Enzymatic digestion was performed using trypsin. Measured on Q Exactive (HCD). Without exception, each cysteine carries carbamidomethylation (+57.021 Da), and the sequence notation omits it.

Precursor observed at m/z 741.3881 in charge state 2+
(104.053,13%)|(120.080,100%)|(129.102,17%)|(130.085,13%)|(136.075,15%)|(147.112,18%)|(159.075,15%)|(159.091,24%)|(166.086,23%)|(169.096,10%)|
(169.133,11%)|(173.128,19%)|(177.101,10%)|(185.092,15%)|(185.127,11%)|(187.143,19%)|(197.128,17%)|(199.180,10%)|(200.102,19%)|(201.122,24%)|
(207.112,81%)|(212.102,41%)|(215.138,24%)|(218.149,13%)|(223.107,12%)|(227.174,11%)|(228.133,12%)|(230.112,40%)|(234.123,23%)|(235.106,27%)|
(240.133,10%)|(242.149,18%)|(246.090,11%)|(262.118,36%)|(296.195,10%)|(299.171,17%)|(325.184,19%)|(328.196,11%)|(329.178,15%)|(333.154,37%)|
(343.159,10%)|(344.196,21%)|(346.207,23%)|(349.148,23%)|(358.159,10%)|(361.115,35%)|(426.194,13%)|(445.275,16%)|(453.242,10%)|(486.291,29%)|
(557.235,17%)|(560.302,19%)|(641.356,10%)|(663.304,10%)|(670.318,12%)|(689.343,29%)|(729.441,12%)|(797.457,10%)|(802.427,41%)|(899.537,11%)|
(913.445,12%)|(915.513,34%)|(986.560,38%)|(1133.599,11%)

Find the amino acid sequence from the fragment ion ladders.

A neutral mass of 1480.762 Da follows from the precursor at m/z 741.3881 with charge 2+.

y series, C-terminal end first, starting from the mass of water plus a proton (19.018):
y1 147.112: +128.094 = K
y2 218.149: +71.037 = A
y3 346.207: +128.058 = Q
y4 445.275: +99.068 = V
y5 560.302: +115.027 = D
y6 689.343: +129.041 = E
y7 802.427: +113.084 = L/I
y8 915.513: +113.086 = L/I
Remainder from the last y ion to MH+: 566.26 = an open gap

b series, read from the N-terminus, starting from a proton (1.007):
b2 235.106: +234.099 = a gap that may be A + Y, or F + S, or H + P (this step gives no order)
b3 349.148: +114.042 = N

Joining the ladders at b 349.148 and y 915.513: 218.12 = a gap that may be A + F (this step gives no order)

Putting the steps together: [234.099]N[218.12]LLEDVQAK. This is not a full sequence. I and L are not distinguished.

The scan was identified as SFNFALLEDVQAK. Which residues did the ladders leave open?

SF weighs 234.100, for the gap of 234.099.
FA weighs 218.106, for the gap of 218.12.
Its calculated mass is 1480.756 Da, and the precursor gives 1480.762.

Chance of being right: 99%
Ion assignments: 120.080 = imm F, 129.102 = y1-H2O, 130.085 = y1-NH3, 147.112 = y1, 185.127 = internal AL, 199.180 = internal LL-CO, 200.102 = internal QA, 201.122 = y2-NH3, 207.112 = a2, 218.149 = y2, 227.174 = internal LL, 228.133 = internal VQ, 234.123 = internal FN-CO, 235.106 = b2, 262.118 = internal FN, 299.171 = internal VQA, 328.196 = y3-H2O, 329.178 = y3-NH3, 333.154 = internal NFA, 343.159 = internal DVQ, 346.207 = y3, 349.148 = b3, 358.159 = internal LED, 445.275 = y4, 560.302 = y5, 689.343 = y6, 802.427 = y7, 915.513 = y8